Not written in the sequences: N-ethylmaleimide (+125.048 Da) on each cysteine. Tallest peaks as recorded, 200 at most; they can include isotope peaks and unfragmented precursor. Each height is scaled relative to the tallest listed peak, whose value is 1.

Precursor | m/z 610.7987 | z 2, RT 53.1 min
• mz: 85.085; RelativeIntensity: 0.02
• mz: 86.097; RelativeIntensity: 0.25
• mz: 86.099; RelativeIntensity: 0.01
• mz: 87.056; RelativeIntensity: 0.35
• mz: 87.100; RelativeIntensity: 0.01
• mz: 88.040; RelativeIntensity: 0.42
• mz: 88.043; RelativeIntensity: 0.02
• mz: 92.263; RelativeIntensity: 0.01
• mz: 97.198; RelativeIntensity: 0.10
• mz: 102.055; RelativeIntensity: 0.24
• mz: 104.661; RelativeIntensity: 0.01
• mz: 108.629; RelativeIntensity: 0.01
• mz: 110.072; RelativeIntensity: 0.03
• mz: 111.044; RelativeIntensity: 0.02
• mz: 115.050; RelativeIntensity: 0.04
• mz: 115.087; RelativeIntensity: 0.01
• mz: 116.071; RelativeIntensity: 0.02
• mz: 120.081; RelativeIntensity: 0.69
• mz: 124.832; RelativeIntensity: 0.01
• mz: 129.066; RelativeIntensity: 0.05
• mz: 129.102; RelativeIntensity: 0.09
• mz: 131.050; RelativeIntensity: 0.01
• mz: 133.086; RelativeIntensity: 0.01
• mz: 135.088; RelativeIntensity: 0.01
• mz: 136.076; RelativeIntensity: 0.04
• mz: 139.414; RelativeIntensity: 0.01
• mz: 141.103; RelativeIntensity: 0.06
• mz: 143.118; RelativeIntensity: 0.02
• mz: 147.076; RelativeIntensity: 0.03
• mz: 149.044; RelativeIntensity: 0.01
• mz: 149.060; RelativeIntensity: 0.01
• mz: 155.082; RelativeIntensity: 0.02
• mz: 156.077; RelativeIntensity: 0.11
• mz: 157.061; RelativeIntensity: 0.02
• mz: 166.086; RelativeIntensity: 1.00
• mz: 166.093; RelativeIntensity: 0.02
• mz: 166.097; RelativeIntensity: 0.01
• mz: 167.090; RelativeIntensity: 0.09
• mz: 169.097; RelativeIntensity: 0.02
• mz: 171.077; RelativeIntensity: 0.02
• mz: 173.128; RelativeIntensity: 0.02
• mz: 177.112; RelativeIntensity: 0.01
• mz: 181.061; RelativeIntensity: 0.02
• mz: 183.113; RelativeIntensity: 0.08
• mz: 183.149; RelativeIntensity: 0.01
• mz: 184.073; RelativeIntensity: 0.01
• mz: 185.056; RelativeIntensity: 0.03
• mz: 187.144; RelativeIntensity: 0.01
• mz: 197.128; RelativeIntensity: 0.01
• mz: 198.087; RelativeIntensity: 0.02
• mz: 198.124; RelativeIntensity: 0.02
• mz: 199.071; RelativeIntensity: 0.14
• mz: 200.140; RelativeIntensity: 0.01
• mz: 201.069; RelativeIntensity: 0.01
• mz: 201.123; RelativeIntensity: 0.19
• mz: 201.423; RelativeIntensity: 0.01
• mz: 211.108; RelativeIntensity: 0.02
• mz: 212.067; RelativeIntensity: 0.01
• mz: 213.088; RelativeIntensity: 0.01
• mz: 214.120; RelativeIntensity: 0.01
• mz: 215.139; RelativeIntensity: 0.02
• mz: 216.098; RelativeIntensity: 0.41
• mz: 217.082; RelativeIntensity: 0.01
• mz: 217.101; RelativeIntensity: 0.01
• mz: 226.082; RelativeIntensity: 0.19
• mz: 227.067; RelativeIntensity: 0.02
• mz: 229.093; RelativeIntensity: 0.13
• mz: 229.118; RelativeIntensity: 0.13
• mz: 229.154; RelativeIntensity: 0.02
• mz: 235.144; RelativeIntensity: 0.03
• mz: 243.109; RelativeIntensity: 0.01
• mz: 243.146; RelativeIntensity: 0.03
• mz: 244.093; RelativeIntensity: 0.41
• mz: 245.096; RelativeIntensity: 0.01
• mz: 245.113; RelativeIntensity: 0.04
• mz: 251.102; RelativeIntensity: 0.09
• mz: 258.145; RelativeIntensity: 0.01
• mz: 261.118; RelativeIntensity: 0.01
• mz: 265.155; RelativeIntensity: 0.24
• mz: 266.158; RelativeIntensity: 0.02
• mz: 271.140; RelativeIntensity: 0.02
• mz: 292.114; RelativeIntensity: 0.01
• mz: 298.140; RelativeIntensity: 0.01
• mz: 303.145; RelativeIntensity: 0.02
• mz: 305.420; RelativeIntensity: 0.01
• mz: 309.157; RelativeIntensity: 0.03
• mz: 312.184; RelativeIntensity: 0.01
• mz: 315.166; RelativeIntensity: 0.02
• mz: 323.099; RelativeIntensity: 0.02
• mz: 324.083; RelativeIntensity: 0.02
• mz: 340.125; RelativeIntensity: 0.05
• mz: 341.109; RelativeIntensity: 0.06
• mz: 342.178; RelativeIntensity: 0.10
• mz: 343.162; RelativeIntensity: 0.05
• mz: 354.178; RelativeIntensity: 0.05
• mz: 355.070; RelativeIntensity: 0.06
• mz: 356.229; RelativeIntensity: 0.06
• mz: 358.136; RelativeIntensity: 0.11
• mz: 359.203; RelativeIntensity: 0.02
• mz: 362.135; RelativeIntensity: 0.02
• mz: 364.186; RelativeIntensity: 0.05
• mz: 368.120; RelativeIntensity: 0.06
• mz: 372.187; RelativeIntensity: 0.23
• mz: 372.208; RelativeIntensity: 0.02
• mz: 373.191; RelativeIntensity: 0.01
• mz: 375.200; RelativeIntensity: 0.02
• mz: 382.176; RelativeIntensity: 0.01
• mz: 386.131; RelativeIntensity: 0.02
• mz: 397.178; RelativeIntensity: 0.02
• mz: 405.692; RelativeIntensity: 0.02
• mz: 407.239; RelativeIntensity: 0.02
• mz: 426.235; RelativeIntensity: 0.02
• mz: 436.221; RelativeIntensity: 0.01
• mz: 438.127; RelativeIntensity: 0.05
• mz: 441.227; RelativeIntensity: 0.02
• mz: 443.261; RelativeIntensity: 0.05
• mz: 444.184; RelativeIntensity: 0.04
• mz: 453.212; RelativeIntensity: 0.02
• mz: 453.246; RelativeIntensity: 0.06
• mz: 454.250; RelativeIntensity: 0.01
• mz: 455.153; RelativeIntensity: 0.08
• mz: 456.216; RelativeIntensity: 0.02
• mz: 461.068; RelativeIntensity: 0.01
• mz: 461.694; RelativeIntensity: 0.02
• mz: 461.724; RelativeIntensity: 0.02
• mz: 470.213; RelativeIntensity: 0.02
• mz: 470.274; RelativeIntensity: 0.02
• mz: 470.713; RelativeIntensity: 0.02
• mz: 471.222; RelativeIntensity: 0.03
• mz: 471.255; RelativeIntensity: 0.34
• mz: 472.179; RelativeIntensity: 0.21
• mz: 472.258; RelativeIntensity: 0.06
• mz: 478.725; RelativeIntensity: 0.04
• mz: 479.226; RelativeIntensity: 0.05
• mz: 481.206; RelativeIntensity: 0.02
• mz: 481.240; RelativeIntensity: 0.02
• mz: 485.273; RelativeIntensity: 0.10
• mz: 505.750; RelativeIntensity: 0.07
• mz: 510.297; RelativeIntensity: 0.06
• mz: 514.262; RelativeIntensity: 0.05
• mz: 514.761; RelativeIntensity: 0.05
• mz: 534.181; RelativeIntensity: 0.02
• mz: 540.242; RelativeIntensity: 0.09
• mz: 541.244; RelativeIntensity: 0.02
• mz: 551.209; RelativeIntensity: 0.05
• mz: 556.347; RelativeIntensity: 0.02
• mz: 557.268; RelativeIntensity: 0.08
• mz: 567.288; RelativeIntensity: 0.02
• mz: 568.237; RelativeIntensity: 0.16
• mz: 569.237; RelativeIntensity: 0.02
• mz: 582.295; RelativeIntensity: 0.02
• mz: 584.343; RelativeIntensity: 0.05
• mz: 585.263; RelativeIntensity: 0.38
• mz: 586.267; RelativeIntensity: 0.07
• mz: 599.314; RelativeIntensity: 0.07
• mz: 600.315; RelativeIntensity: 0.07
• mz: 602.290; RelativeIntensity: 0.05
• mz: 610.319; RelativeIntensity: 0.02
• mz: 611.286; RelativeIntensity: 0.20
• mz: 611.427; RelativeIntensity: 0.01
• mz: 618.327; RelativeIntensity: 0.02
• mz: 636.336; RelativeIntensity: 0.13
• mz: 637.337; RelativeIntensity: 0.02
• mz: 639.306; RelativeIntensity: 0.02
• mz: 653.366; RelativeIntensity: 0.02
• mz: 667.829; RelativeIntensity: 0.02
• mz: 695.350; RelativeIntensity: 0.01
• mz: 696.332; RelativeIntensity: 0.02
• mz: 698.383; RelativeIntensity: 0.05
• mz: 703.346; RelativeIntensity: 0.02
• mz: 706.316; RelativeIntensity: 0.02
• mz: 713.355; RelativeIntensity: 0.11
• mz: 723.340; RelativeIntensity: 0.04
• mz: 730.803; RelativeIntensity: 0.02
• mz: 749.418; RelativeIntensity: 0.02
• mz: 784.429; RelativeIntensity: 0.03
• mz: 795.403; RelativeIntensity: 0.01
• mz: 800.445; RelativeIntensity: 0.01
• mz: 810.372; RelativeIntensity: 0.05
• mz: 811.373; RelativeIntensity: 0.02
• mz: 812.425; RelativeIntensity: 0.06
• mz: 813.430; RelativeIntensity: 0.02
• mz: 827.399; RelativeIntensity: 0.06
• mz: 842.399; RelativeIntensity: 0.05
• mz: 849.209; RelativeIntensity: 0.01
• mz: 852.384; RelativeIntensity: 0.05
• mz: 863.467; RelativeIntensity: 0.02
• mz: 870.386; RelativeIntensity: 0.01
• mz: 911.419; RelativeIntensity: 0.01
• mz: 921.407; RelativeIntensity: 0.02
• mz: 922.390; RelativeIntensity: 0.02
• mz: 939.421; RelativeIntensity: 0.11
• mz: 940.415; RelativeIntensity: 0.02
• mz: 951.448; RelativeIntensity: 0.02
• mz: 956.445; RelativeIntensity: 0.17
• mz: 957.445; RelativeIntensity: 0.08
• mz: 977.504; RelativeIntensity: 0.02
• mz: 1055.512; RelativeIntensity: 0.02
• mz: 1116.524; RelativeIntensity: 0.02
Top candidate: NENNLK[+114.0429]EVF, 99%
Modified residues: a diglycine remnant of ubiquitin on K6; Theoretical neutral mass: 1219.5833 Da; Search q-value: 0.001; Protein match: DUF305 domain-containing protein (CELE_F26F2.4, L8EC31); Taxon: Caenorhabditis elegans; Precursor neutral mass: 1219.583 Da
Fragment matches: 166.086 = y1 | 120.081 = imm. F | 244.093 = b2 | 216.098 = a2 | 585.263 = b5 | 87.056 = a1 | 471.255 = int(K[+114.0429]EV) | 86.097 = imm. L/I | 102.055 = imm. E | 265.155 = y2 | 372.187 = int(K[+114.0429]E) | 472.179 = b4 | 226.082 = b2-H2O | 201.123 = int(EV-CO) | 956.445 = b7 | 568.237 = b5-NH3 | 229.118 = int(EV) | 636.336 = y4 | 229.093 = int(NN) | 358.136 = b3 | 939.421 = b7-NH3 | 485.273 = int(LK[+114.0429]E) | 342.178 = int(NNL) | 167.090 = y1 M+1 | 455.153 = b4-NH3 | 957.445 = b7 M+1 | 557.268 = a5 | 599.314 = int(NLK[+114.0429]E) | 586.267 = b5 M+1 | 453.246 = int(K[+114.0429]EV-H2O) | 356.229 = int(LK[+114.0429]) | 827.399 = b6 | 341.109 = b3-NH3 | 472.258 = int(K[+114.0429]EV) M+1 | 340.125 = b3-H2O | 602.290 = parent-NH3 2+ | 810.372 = b6-NH3 | 354.178 = int(K[+114.0429]E-H2O) | 584.343 = int(LK[+114.0429]EV) | 478.725 = b7 2+ | 444.184 = a4 | 471.222 = int(ENNL) | 470.213 = b7-NH3 2+ | 618.327 = y4-H2O | 749.418 = y5 | 1055.512 = b8 | 863.467 = y6 | 977.504 = y7 | 266.158 = y2 M+1 | 211.108 = int(EV-H2O) | 637.337 = y4 M+1 | 811.373 = b6-NH3 M+1 | 569.237 = b5-NH3 M+1 | 405.692 = b6-NH3 2+ | 470.713 = b7-NH3 2+ M+1 | 227.067 = b2-NH3 | 470.274 = int(NLK[+114.0429]) | 454.250 = int(K[+114.0429]EV-H2O) M+1 | 373.191 = int(K[+114.0429]E) M+1 | 217.101 = a2 M+1 | 87.100 = imm. L/I M+1 | 245.096 = b2 M+1

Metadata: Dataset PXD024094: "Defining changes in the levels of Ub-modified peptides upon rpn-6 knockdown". The sample originates from Caenorhabditis elegans. Sample details: material: whole worms; genotype: wild type; time: day 5 of adulthood; extract: diGly (K-ε-GG) peptide enrichment; treatment: rpn-6 RNAi. Enzyme used for proteolysis: trypsin. Tandem mass spectra were obtained on Q Exactive HF by means of HCD fragmentation.